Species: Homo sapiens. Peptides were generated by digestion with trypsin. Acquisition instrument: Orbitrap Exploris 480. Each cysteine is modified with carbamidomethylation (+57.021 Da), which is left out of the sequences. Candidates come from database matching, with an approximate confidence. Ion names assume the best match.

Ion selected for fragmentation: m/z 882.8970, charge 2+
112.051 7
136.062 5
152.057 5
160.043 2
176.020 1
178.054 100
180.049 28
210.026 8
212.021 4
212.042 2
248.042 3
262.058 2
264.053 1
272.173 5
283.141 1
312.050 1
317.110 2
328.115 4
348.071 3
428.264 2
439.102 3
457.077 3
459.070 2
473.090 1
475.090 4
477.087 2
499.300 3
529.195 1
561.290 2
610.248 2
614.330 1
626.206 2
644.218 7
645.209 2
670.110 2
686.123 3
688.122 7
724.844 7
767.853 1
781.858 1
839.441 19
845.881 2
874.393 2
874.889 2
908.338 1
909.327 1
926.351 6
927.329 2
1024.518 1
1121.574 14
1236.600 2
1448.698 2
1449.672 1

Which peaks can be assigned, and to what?
839.441 [y8] | 1121.574 [y11] | 644.218 [b7] | 724.844 [y14++] | 926.351 [b10] | 272.173 [y2] | 328.115 [int. DPD] | 499.300 [y5] | 317.110 [b4] | 561.290 [y11++] | 610.248 [int. PDDPGQ] | 626.206 [b7-H2O] | 1236.600 [y12] | 428.264 [y4] | 1024.518 [y10] | 529.195 [b6] | 283.141 [int. PGQ] | 908.338 [b10-H2O] | 614.330 [y6] | 909.327 [b10-NH3]

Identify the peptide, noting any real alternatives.
  GSGDPDDPGQPQDAGVPR: confident, 99%

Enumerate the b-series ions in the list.
b4, b6, b7 and b10.

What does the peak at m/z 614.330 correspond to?
m/z 614.330 is identified as y6, representing the last 6 residues (DAGVPR), charge 1+.

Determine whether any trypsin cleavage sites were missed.
No, none.

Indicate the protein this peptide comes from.
Retinoic acid receptor responder protein 1 (RARRES1, P49788), residues 39 to 56.